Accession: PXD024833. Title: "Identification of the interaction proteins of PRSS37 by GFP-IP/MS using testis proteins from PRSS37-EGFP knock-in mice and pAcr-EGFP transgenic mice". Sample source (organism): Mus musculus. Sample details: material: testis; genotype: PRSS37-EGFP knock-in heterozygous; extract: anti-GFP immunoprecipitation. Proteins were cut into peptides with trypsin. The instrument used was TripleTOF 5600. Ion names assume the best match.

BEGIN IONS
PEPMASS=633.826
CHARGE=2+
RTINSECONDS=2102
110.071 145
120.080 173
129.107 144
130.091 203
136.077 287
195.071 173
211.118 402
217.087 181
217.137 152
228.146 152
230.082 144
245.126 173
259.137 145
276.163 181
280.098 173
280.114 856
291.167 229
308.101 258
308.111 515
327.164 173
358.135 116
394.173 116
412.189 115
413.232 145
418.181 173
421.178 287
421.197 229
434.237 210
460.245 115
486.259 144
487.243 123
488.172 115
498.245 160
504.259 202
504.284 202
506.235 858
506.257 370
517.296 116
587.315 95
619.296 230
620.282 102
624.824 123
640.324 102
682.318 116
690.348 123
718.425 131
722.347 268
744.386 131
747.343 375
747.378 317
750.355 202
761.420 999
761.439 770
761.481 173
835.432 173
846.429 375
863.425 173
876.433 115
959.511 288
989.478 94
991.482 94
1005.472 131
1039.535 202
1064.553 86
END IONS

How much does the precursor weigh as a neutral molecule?
By the relation M = (m/z − 1.00728) × 2, M is 1265.637 Da.

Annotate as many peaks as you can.
immonium F	120.080
immonium Y	136.077
b2-17	211.118
b2	228.146
y2-17	259.137
y2	276.163
b8-18^2	487.243
b4	506.235
internal PFLQT	587.315
precursor-18^2	624.824
b6	750.355
y6	761.439
b7-17	846.429
b7	863.425
b8	991.482
y8	1039.535

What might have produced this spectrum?
ARYDPFLQTR
Confidence: 95%

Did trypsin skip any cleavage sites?
1 found, after R2.

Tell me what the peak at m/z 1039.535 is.
What appears at m/z 1039.535 is y8, namely the last 8 residues (YDPFLQTR), charge 1+.

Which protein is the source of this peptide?
Elongator complex protein 3 (Elp3, Q9CZX0), residues 140 to 149.

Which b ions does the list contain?
b2, b4, b6, b7 and b8.